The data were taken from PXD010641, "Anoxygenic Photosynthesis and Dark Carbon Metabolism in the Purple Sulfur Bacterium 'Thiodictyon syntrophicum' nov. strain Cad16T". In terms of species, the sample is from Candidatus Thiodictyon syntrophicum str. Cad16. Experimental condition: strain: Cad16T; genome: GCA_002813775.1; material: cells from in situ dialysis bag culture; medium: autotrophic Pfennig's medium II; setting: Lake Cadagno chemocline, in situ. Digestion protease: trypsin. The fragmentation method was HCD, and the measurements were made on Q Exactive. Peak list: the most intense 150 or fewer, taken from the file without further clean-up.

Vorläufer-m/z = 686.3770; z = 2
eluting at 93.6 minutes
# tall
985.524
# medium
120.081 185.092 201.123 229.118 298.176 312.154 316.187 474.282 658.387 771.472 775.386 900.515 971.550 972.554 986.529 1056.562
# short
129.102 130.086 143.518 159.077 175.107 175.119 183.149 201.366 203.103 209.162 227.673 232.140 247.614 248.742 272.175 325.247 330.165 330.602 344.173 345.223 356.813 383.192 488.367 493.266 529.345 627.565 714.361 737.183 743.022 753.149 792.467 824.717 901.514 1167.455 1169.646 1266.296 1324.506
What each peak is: 175.119 y1 +R | 232.140 y2 +G | 345.223 y3 +L | 529.345 y5 +AI | 658.387 y6 +E | 771.472 y7 +I | 900.515 y8 +E | 971.550 y9 +A | 229.118 b2 +DL | 330.165 b3 +T | 714.361 b7 | 312.154 b3-18 | 383.192 b4-18 | 201.123 a2 | 901.514 y8 M+1 | 972.554 y9 M+1
Peptide: DLTAAEIEAILGR (99%)
Mods: none | Chemical formula: C59H102N16O21 | Monoisotopic mass: 1370.7405 Da | Precursor error: -0.8 ppm | Protein: Taurine catabolism dioxygenase TauD (THSYN_10395, A0A2K8U6T9) | Protein's organism: Candidatus Thiodictyon | Measured neutral mass: 1370.739 Da | Order taken from the database: D1-L2, A9-I10